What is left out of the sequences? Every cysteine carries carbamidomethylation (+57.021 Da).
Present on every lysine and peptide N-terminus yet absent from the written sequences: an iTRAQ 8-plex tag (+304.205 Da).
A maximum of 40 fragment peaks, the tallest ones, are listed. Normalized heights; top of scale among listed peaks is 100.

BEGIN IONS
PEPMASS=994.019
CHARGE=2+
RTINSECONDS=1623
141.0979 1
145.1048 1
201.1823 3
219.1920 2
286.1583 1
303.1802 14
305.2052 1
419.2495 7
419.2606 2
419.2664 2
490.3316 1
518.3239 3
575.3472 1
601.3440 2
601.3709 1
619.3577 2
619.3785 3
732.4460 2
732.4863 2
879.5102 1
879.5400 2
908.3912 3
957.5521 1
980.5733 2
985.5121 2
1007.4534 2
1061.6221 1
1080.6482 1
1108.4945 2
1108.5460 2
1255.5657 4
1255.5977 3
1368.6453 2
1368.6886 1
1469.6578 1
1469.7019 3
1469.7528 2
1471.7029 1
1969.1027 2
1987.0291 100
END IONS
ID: NVTIFTVGTGGMSDQR
Match confidence: 99%
Modifications: only the fixed ones
Chemical formula: C77[13C]7H139N24[15N]O28S
Explained intensity: 78%
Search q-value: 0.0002
Neutral mass: 1986.023 Da
Peaks accounted for: 303.1802: y2 | 419.2606: b1 | 490.3316: a2 | 518.3239: b2 | 601.3709: b3-H2O | 619.3785: b3 | 732.4460: b4 | 879.5102: b5 | 908.3912: y9 | 980.5733: b6 | 985.5121: precursor-NH3++ | 1007.4534: y10 | 1061.6221: b7-H2O | 1108.4945: y11 | 1255.5657: y12 | 1368.6453: y13 | 1469.7019: y14 | 1987.0291: precursor

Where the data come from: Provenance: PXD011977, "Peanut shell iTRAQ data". Sampled organism(s): Arachis hypogaea. Experimental condition: run type: fraction series; material: shell; extract: high-pH reversed-phase peptide fraction; itraq channels: mixed treatment conditions. The protein sample was treated with trypsin for digestion. Data were collected on TripleTOF 5600.